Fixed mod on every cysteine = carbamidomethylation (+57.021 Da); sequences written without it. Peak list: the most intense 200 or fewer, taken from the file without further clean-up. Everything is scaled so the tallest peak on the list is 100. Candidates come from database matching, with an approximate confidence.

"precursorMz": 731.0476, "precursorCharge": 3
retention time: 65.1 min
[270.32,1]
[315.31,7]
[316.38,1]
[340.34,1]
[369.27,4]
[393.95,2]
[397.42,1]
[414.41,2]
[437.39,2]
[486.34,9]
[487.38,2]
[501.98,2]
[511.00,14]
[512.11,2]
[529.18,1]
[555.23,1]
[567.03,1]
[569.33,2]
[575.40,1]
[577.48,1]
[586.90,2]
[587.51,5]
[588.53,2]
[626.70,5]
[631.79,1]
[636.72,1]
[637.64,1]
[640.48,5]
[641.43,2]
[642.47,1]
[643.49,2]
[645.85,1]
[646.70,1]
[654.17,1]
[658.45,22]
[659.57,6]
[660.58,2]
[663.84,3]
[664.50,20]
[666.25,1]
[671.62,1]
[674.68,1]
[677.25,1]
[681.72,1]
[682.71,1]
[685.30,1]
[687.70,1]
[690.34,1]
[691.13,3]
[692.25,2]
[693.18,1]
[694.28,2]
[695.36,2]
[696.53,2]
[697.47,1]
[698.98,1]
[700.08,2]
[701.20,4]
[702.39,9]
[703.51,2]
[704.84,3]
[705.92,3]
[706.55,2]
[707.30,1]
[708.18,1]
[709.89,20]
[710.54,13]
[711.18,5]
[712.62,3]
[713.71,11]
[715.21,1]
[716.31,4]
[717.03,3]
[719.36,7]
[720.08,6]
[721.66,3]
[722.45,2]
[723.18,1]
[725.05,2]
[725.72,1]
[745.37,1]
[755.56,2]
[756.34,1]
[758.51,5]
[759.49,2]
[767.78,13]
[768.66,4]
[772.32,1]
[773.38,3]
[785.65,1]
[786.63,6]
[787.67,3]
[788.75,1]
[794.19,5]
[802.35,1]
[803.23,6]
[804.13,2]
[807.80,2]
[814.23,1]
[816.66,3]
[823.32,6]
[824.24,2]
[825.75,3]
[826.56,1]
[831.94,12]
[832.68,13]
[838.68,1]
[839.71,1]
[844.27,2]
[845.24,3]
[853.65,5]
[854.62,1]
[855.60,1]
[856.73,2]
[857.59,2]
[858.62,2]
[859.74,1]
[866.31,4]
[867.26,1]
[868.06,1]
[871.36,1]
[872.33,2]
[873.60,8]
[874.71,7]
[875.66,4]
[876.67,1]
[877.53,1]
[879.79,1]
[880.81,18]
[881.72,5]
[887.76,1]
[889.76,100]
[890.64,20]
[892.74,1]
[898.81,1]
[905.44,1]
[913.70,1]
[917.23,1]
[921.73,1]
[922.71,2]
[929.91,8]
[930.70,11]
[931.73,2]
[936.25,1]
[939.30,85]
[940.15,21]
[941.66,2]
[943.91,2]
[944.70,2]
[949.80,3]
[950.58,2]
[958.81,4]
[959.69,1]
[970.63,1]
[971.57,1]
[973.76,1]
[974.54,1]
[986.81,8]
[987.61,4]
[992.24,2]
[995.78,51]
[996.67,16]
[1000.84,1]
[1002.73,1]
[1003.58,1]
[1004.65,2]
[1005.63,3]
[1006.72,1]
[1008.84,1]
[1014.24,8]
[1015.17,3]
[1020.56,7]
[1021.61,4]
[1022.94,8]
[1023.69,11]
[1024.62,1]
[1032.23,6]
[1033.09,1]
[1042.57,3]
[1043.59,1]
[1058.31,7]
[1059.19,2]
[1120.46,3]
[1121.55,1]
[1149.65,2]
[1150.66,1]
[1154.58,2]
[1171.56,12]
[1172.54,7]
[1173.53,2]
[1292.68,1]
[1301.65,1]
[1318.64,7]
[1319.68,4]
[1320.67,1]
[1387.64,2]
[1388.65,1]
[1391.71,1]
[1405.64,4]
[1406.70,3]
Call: SNLVDEDRIEFSKATPLEK
P(correct): 0.99
Mods: none
Elemental formula: C95H155N25O34
Matched intensity: 47%
Bond coverage: 12 of 18
From protein: Putative outer membrane protein BBA03 (BB_A03, Q44849)
Protein positions: 38-56
Protein's organism: Borreliella burgdorferi
Neutral mass: 2190.121 Da
Ion assignments: 486.34 -> y4, 658.45 -> y6 +AT, 786.63 -> y7 +K, 873.60 -> y8 +S, 1020.56 -> y9 +F, 511.00 -> y9 2+, 709.89 -> y12 2+ +RIE, 831.94 -> y14 2+ +ED, 889.76 -> y15 2+ +D, 939.30 -> y16 2+ +V, 995.78 -> y17 2+ +L, 664.50 -> y17 3+, 702.39 -> y18 3+ +N, 315.31 -> b3 +SNL, 414.41 -> b4 +V, 773.38 -> b7 +DED, 1042.57 -> b9 +RI, 1171.56 -> b10 +E, 1318.64 -> b11 +F, 1405.64 -> b12 +S, 767.78 -> y13 2+ or b13 2+, 487.38 -> y4 isotope, 659.57 -> y6 isotope, 787.67 -> y7 isotope, 1021.61 -> y9 isotope, 1043.59 -> b9 isotope, 1172.54 -> b10 isotope, 1319.68 -> b11 isotope, 1406.70 -> b12 isotope

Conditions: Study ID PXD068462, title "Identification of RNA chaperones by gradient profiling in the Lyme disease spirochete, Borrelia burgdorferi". Sample: Borreliella burgdorferi. Enzyme used for proteolysis: trypsin. Setup: LTQ Orbitrap Velos, CID. MS2 resolution: low (0.5 m/z tolerance).